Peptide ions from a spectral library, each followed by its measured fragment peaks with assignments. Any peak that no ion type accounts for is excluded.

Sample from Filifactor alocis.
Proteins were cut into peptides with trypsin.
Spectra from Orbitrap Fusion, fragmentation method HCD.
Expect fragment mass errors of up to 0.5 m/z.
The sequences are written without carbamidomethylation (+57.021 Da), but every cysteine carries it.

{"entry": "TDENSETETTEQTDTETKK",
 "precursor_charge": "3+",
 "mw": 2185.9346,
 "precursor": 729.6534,
 "mz": [147.0,189.0,217.1,376.2,460.2,576.9,606.4,607.3,641.4,721.4,756.5,820.9,822.3,864.4,921.7,986.0,1043.4],
 "rel": [25,48,92,23,22,34,60,27,42,37,80,38,100,45,64,60,37],
 "label": ["y1","a2","b2","y3","b4","y15(3+)","y5","y5 M+1","y11(2+)","y6","y13(2+)","y14(2+)","y7","y15(2+)","y16(2+)","y17(2+)","y18(2+)"]}
Probability: 99%

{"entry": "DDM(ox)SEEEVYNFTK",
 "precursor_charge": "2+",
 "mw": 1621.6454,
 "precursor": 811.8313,
 "mz": [147.1,230.0,248.1,360.1,378.0,395.1,447.1,509.2,594.2,655.2,672.3,673.4,771.2,772.2,852.1,900.4,1029.4,1030.4,1158.5,1227.4,1228.3,1245.4,1246.4],
 "rel": [43,22,29,31,60,47,17,65,19,22,76,28,86,23,21,25,100,28,24,22,24,41,27],
 "label": ["y1","y2-18","y2","b3-18","b3","y3","b4-18","y4","b5","y5-17","y5","y5 M+1","y6","y6 M+1","b7","y7","y8","y8 M+1","y9","y10-18","b10","y10","y10 M+1"]}
Probability: 99%

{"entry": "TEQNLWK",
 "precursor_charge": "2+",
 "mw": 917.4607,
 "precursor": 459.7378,
 "mz": [147.1,159.1,203.0,213.0,231.1,316.2,333.3,446.3,560.3,561.4,670.3,671.3,672.3,688.3,689.2,799.4,817.4,818.3],
 "rel": [27,19,100,6,24,8,42,10,21,7,17,44,10,53,23,8,30,5],
 "label": ["y1","imm. W","a2","b2-18","b2","y2-17","y2","y3","y4","y4 M+1","y5-18","y5-17","y5-17 M+1","y5","y5 M+1","y6-18","y6","y6 M+1"]}
Probability: 99%

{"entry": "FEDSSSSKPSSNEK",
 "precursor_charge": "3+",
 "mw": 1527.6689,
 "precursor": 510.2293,
 "mz": [249.1,277.1,434.9,439.0,482.3,564.4,569.4,627.0,661.3,662.3,691.5,789.5],
 "rel": [81,36,16,23,24,13,55,100,65,15,49,14],
 "label": ["a2","b2","b8(2+)","y8(2+)","y9(2+)","y5","y11(2+)","y12(2+)","y6","y6 M+1","y13(2+)","y7"]}
Probability: 99%